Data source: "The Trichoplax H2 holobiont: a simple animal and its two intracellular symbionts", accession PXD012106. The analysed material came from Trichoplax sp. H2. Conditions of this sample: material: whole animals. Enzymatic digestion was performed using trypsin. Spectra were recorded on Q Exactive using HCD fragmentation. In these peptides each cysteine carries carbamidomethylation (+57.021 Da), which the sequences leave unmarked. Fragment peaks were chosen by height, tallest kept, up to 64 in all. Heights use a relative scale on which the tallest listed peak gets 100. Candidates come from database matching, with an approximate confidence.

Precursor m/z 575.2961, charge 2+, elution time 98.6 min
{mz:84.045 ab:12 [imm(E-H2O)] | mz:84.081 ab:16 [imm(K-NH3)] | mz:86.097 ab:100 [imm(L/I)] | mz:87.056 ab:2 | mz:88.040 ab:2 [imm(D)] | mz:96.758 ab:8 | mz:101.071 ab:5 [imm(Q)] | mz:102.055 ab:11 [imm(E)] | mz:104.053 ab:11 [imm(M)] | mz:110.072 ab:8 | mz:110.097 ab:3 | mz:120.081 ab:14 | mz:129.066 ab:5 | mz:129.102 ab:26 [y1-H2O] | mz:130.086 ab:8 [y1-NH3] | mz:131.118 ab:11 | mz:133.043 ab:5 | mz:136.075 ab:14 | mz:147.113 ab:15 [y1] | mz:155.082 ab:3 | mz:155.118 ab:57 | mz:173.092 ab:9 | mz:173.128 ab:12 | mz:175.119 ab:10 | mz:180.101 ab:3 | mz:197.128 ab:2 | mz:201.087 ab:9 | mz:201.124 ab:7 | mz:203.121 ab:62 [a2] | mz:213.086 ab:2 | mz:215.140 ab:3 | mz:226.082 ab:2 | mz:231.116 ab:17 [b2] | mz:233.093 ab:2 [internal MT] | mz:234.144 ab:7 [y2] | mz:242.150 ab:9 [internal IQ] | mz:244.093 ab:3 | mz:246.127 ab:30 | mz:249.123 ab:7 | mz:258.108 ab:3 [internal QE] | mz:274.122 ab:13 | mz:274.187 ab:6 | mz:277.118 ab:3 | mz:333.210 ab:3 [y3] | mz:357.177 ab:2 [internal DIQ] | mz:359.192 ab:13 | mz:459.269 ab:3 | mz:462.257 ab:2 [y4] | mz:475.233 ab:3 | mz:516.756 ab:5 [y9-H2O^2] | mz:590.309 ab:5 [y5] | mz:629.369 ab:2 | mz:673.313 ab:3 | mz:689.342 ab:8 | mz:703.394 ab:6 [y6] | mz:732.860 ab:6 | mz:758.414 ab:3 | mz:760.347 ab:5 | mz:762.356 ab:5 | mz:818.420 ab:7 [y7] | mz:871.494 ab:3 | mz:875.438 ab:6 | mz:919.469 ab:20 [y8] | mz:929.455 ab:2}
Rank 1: VMTDIQEVSK (99%)
Formula: C48H84N12O18S
Calculated mass: 1148.5747 Da
Error: +2.5 ppm
Explained intensity: 53%
Cleavages seen: 8 of 9
Protein match: Eukaryotic translation initiation factor 3 subunit M (TRIADDRAFT_63476, B3RK58)
Precursor neutral mass: 1148.578 Da
Residues whose order the peaks leave open: V1-M2